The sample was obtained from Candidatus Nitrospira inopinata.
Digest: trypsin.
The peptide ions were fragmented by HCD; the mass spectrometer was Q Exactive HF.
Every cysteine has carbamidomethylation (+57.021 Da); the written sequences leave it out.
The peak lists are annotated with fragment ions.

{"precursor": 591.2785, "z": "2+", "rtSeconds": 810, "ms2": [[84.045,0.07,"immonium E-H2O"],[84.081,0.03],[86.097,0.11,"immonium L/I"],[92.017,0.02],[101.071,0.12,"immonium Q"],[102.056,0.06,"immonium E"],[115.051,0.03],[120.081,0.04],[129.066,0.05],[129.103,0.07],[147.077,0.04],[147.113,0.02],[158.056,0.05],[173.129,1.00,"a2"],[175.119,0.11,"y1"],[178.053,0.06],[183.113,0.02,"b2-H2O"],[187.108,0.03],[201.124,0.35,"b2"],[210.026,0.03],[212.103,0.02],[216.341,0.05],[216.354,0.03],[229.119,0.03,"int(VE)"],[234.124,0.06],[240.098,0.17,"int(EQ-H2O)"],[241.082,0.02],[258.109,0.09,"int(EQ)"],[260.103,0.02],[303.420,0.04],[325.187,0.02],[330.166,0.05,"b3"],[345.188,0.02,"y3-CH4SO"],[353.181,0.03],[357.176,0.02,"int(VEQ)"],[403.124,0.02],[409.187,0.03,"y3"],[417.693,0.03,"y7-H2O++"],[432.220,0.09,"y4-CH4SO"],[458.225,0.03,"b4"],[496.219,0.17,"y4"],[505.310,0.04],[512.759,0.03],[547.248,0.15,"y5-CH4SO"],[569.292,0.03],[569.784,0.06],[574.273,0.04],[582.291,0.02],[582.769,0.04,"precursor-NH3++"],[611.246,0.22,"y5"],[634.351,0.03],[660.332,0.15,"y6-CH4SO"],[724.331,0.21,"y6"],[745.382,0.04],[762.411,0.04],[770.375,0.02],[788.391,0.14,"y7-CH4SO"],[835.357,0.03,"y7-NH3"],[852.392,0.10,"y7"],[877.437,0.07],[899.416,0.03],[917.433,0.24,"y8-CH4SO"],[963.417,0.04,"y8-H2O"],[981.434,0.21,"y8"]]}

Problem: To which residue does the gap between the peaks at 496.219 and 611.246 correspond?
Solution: The separation is 115.027, consistent with aspartate (D) at residue mass 115.027.

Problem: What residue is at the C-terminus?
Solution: It is arginine (R).

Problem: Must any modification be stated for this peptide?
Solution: Yes: oxidation on M9.

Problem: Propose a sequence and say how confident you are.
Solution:
* TVEQLDSSM(ox)R (99%)

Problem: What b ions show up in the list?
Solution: b2, b3 and b4.

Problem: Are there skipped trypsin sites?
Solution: There are none.